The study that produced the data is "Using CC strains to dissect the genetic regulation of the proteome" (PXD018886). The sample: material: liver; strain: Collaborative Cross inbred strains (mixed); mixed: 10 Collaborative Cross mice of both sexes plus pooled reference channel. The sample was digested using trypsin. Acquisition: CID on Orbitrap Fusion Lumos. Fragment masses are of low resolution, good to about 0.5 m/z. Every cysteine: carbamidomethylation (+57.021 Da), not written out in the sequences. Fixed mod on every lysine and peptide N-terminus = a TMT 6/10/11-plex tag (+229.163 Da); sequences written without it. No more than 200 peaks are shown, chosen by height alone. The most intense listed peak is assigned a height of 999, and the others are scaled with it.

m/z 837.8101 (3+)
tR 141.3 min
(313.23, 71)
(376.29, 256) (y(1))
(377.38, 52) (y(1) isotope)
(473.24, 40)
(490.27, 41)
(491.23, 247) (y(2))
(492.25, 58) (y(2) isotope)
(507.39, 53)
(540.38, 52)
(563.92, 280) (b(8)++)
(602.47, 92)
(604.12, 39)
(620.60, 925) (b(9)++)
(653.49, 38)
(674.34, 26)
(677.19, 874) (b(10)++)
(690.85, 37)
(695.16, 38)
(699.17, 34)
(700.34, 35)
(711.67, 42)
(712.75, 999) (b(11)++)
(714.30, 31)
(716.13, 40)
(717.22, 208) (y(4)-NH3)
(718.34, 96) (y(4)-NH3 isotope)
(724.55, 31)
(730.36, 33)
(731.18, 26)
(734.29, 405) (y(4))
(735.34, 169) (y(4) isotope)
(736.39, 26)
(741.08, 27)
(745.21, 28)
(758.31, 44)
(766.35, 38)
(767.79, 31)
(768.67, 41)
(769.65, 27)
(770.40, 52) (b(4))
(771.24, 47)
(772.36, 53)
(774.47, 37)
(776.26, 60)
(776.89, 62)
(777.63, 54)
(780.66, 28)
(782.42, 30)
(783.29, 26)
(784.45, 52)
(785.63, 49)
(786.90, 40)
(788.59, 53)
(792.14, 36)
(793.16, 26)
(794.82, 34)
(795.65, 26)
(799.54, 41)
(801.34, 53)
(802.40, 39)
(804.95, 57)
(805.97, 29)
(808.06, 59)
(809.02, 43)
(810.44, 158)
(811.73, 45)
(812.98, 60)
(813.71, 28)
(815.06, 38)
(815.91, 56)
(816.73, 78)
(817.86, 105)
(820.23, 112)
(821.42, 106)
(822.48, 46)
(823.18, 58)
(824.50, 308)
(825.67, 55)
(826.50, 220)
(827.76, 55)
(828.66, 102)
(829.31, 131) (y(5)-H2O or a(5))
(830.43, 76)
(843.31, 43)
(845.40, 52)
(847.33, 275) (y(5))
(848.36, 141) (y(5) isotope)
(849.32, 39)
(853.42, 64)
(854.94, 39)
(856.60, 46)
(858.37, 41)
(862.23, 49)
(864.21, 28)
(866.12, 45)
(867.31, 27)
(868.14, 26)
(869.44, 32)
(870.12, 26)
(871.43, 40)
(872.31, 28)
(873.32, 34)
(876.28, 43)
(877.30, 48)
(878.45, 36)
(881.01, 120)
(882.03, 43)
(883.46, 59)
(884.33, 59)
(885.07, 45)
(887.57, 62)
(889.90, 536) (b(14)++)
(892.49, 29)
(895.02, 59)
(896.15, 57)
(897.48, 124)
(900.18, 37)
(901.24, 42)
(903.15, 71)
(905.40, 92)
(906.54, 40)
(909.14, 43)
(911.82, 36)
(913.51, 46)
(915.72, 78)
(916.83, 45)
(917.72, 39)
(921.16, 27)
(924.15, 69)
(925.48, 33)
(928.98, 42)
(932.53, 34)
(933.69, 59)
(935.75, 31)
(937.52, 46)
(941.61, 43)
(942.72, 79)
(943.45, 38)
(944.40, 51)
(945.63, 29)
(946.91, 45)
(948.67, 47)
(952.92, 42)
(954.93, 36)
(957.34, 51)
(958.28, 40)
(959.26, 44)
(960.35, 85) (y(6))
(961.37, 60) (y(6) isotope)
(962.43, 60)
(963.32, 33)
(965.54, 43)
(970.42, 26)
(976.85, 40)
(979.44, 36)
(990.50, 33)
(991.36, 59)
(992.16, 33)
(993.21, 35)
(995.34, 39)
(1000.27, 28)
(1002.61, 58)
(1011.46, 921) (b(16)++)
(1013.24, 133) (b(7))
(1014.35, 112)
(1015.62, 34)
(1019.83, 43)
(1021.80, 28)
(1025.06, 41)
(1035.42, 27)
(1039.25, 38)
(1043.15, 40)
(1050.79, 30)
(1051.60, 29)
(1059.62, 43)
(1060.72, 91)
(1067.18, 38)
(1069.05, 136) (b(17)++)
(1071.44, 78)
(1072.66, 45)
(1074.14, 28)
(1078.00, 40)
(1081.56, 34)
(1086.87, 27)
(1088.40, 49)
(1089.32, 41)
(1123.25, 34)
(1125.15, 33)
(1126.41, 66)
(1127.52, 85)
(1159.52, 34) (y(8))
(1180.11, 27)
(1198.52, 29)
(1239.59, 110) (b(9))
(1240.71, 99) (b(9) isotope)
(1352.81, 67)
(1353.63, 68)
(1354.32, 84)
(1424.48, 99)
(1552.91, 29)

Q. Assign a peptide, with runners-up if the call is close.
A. FYTESGVLLLAQLLNEDK 99%

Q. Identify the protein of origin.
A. RAB3 GTPase activating protein subunit 2 (Rab3gap2, E9QKE4), residues 166 to 183.

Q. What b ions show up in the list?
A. b4, b7, b8, b9, b10, b11, b14, b16 and b17.